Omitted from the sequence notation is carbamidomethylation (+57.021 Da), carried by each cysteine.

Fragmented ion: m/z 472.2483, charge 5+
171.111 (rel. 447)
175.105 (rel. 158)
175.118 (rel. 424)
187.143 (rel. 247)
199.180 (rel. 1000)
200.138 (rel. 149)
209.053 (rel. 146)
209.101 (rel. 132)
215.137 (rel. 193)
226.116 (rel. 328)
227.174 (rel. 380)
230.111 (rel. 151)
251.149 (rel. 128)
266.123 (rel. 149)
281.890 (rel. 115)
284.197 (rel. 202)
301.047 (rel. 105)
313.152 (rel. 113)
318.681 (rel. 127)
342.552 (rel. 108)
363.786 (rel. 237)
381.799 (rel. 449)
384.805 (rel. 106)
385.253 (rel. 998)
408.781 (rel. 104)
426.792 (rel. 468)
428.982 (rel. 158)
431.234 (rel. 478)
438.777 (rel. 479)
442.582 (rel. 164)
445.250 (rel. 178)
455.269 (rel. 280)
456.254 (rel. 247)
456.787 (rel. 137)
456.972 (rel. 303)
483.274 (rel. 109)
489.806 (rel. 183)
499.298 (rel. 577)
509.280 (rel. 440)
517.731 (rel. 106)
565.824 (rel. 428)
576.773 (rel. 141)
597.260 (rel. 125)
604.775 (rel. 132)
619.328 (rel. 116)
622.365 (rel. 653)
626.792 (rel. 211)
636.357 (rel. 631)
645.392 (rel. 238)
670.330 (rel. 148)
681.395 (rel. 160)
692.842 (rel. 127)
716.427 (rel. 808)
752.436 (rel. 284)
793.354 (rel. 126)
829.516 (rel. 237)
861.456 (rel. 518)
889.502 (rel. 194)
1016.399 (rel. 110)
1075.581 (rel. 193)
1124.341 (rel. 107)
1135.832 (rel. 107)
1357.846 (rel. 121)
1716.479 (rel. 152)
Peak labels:
| m/z | ion |
|---|---|
| 385.253 | y3 |
| 636.357 | y5 |
| 499.298 | y4 |
| 861.456 | y7 |
| 431.234 | y7(2+) |
| 175.118 | y1 |
| 187.143 | a2 |
| 215.137 | b2 |
| 1075.581 | y9 |
| 442.582 | y11(3+) |
| 318.681 | y5(2+) |
| 619.328 | y5-NH3 |
Candidate sequences:
1. LTTQEHGQHHLTIPQHNPLR, 0.90
Modified residues: none
Molecular formula: C102H161N35O30
Mass error: -4.1 ppm
Protein match: YcfA family protein (NITMOv2_3350, A0A0K2GGJ1)
Protein positions: 33-52
Precursor neutral mass: 2356.205 Da
Order taken from the database: L1-T2, T3-H9, H10-L11, T12-I13, P14-Q15, P18-L19

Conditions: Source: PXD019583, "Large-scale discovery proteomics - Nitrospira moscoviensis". Sample organism: Nitrospira moscoviensis. The sample: run type: fraction series; strain: M-1; genome: NZ_CP011801.1; material: cells; medium: NOB mineral salts medium with nitrite; setting: membrane bioreactor, steady state; extract: soluble protein fraction, high pH reversed-phase fractionated; fraction: high pH fraction 6. The digest was prepared with trypsin. The spectra were recorded on Q Exactive.